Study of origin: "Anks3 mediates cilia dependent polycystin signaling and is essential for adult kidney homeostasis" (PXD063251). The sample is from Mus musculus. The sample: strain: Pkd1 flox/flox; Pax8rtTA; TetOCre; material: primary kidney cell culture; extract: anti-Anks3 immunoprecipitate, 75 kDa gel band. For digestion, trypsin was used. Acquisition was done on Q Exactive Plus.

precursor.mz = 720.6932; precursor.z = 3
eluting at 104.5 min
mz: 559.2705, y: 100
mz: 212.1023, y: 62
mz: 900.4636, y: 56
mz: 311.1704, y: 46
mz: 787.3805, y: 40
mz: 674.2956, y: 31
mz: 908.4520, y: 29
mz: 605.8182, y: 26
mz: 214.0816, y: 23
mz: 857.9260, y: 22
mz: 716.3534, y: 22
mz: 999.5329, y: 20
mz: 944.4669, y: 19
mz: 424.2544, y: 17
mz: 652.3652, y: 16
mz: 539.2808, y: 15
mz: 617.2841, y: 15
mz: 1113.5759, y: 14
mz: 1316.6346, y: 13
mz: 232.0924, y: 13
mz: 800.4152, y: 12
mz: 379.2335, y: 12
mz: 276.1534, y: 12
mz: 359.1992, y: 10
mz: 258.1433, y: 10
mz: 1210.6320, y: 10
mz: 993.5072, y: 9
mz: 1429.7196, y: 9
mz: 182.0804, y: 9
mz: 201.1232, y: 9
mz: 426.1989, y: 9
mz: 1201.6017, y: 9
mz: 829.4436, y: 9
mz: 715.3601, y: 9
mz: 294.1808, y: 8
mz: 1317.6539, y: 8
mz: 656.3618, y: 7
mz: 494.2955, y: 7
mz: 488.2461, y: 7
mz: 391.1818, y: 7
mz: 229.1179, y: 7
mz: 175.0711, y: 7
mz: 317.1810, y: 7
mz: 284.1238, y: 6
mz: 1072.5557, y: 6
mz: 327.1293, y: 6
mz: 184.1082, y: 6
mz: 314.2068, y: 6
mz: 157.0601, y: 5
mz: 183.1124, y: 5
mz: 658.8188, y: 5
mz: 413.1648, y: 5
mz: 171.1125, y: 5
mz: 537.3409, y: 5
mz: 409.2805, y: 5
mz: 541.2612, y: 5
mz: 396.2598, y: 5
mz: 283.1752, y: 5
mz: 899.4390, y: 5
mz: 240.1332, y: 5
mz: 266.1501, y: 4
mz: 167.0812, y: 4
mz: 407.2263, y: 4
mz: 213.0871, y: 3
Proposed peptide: SSGLTN[Deamidated]GILDEKDIVEESPR, 99%
PTMs: deamidation on N6
Monoisotopic mass: 2159.0594 Da
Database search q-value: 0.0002
From protein: Guanine nucleotide-binding protein-like 3 (Gnl3, Q8CI11)
Residues: 451-470
Organism: Mus musculus
Neutral mass: 2159.058 Da
Order not shown by the fragments: G7-I8, S18-R20
Ion assignments:
157.0601 → b2-H2O
175.0711 → b2
214.0816 → b3-H2O
232.0924 → b3
240.1332 → int. SGL-H2O
258.1433 → int. SGL
359.1992 → y3
488.2461 → y4
617.2841 → y5
658.8188 → y11++
715.3601 → y12++
716.3534 → y6
800.4152 → y14++
829.4436 → y7
857.9260 → y15++
899.4390 → y16-H2O++
908.4520 → y16++
944.4669 → y8
993.5072 → y18++
1072.5557 → y9
1201.6017 → y10
1316.6346 → y11
1429.7196 → y12